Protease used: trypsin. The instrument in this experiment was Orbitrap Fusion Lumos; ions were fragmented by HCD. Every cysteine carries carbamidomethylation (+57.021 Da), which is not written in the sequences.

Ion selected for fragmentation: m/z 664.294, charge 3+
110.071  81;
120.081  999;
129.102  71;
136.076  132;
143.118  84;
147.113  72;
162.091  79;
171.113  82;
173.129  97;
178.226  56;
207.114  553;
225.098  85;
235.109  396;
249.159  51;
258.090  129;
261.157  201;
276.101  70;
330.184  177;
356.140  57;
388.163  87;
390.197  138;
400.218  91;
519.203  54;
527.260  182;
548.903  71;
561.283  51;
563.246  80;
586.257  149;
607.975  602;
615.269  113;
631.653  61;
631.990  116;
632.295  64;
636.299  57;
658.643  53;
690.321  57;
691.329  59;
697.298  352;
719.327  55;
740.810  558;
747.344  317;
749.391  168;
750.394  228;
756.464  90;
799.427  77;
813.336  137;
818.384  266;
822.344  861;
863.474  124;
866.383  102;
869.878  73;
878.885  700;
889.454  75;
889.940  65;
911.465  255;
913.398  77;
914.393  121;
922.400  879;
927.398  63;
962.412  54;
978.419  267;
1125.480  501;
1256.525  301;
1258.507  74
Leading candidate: FSIYSHMFCAGYHEGGK
Reliability: confident, 99%
Formula: C90H123N23O25S2
Precursor neutral mass: 1989.860 Da
Order not shown by the fragments: none
Assignments:
110.071  81 imm(H);
120.081  999 imm(F);
129.102  71 y1-H2O;
136.076  132 imm(Y);
143.118  84 ?;
147.113  72 y1;
162.091  79 ?;
171.113  82 ?;
173.129  97 ?;
178.226  56 ?;
207.114  553 a2;
225.098  85 int(SH);
235.109  396 b2;
249.159  51 ?;
258.090  129 ?;
261.157  201 y3;
276.101  70 ?;
330.184  177 b3-H2O;
356.140  57 int(SHM);
388.163  87 int(YSH);
390.197  138 y4;
400.218  91 ?;
519.203  54 int(YSHM);
527.260  182 y5;
548.903  71 ?;
561.283  51 ?;
563.246  80 y10^2;
586.257  149 y15^3;
607.975  602 ?;
615.269  113 y16^3;
631.653  61 ?;
631.990  116 ?;
632.295  64 ?;
636.299  57 ?;
658.643  53 ?;
690.321  57 y6;
691.329  59 ?;
697.298  352 y12^2;
719.327  55 ?;
740.810  558 y13^2;
747.344  317 y7;
749.391  168 ?;
750.394  228 ?;
756.464  90 ?;
799.427  77 ?;
813.336  137 y14-H2O^2;
818.384  266 y8;
822.344  861 y14^2;
863.474  124 ?;
866.383  102 b7;
869.878  73 y15-H2O^2;
878.885  700 y15^2;
889.454  75 ?;
889.940  65 ?;
911.465  255 ?;
913.398  77 y16-H2O^2;
914.393  121 ?;
922.400  879 y16^2;
927.398  63 ?;
962.412  54 ?;
978.419  267 y9;
1125.480  501 y10;
1256.525  301 y11;
1258.507  74 ?